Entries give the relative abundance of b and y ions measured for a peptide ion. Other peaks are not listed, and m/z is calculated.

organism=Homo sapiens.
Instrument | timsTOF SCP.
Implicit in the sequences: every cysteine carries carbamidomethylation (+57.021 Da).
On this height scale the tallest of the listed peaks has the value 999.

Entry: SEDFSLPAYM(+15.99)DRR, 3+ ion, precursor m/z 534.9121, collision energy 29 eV
217.082 367 b2
331.220 381 y2
332.109 554 b3
378.677 385 y5++
462.721 939 y7++
479.177 184 b4
519.263 371 y8++
562.779 999 y9++
636.314 826 y10++
693.827 731 y11++
758.348 311 y12++
827.383 258 y6
924.436 364 y7

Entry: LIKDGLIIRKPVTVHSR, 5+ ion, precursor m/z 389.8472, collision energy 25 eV
399.210 630 y3
498.278 522 y4
596.867 822 y10++
599.326 622 y5
640.403 577 b6
653.409 999 y11++
795.447 307 y7

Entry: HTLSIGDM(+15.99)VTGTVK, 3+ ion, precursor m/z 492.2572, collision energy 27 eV
404.250 355 y4
439.230 449 b4
505.298 803 y5
552.314 999 b5
604.366 543 y6
609.336 282 b6
724.362 492 b7
751.402 217 y7
923.450 369 y9

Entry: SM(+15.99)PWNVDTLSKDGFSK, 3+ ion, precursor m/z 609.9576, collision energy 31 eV
381.213 656 y3
553.262 465 y5
632.250 611 b5
638.306 796 b11++
655.833 942 y12++
681.357 509 y6
748.873 999 y13++
768.389 617 y7
797.399 744 y14++
1097.547 274 y10
1390.631 57 b12